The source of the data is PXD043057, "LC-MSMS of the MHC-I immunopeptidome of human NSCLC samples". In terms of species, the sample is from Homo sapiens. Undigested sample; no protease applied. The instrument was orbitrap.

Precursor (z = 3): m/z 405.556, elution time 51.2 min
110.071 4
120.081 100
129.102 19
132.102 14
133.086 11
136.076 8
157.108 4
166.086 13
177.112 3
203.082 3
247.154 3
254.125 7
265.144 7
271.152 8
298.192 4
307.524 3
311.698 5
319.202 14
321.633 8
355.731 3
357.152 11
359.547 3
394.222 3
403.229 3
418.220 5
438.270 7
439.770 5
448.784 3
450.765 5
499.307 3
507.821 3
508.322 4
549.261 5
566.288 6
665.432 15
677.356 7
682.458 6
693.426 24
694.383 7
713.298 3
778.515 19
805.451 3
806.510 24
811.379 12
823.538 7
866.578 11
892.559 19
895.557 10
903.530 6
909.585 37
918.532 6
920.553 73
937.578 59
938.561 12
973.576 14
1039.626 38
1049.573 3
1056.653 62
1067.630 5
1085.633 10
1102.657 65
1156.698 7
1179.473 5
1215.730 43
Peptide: NRFMKKLMF
Reliability: high, 99%
Mods: none | Calculated monoisotopic mass: 1213.6464 Da | Share of listed intensity explained: 18% | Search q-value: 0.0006 | Organism: Homo sapiens | Observed mass: 1213.646 Da | Residues the ladder does not order: N1-R2
Matched peaks:
110.071 4 unknown
120.081 100 imm(F)
129.102 19 unknown
132.102 14 unknown
133.086 11 unknown
136.076 8 unknown
157.108 4 unknown
166.086 13 y1
177.112 3 unknown
203.082 3 unknown
247.154 3 unknown
254.125 7 b2-NH3
265.144 7 unknown
271.152 8 b2
298.192 4 unknown
307.524 3 unknown
311.698 5 unknown
319.202 14 unknown
321.633 8 unknown
355.731 3 unknown
357.152 11 unknown
359.547 3 unknown
394.222 3 b6-H2O(2+)
403.229 3 b6(2+)
418.220 5 b3
438.270 7 unknown
439.770 5 unknown
448.784 3 unknown
450.765 5 b7-H2O(2+)
499.307 3 unknown
507.821 3 unknown
508.322 4 unknown
549.261 5 b4
566.288 6 unknown
665.432 15 unknown
677.356 7 b5
682.458 6 unknown
693.426 24 unknown
694.383 7 unknown
713.298 3 unknown
778.515 19 unknown
805.451 3 b6
806.510 24 unknown
811.379 12 unknown
823.538 7 unknown
866.578 11 unknown
892.559 19 unknown
895.557 10 unknown
903.530 6 unknown
909.585 37 unknown
918.532 6 b7
920.553 73 unknown
937.578 59 unknown
938.561 12 unknown
973.576 14 unknown
1039.626 38 unknown
1049.573 3 b8
1056.653 62 unknown
1067.630 5 unknown
1085.633 10 unknown
1102.657 65 unknown
1156.698 7 unknown
1179.473 5 unknown
1215.730 43 unknown